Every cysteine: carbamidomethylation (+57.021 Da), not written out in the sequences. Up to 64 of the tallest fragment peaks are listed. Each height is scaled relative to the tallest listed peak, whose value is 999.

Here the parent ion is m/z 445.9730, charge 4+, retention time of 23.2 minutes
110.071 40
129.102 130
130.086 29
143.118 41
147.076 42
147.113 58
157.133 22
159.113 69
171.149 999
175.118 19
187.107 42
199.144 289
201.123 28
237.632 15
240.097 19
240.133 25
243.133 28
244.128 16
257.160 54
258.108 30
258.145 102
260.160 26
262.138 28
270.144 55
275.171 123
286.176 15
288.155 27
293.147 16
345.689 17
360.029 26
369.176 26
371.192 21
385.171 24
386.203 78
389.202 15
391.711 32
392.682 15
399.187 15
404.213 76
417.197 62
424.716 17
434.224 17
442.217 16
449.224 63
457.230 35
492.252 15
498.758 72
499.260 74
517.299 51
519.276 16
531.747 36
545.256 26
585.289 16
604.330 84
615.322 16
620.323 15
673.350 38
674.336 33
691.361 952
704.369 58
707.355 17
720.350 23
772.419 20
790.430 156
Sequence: RYHQPGHEGVTSAVDK (90%)
PTMs: none; Calculated monoisotopic mass: 1779.8652 Da; Share of listed intensity explained: 10%; Backbone bonds with an ion: 7 of 15; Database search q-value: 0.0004; Precursor neutral mass: 1779.863 Da; Residues the ladder does not order: R1-H3, P5-G9, S12-V14
Annotation:
ion	m/z
y1	147.11
y2	262.14
y5	519.28
y6	620.32
y13(3+)	442.22
b3	457.23
b4	585.29
b4(2+)	293.15
b9(2+)	531.75
y1-H2O	129.10
y1-NH3	130.09
y2-H2O	244.13
immonium H	110.07
Likely interfering peptide: VVSSIEQK (2+), giving b2 199.14, y2 275.17, b3 286.18, y3 404.21, y4 517.30, y5 604.33, y6 691.36, y7 790.43

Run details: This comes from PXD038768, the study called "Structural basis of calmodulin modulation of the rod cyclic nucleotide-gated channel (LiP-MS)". In terms of species, the sample is from Bos taurus. Sample conditions: material: rod outer segment membranes. Digestion enzyme: trypsin. Instrument and fragmentation method: Orbitrap Exploris 480, HCD.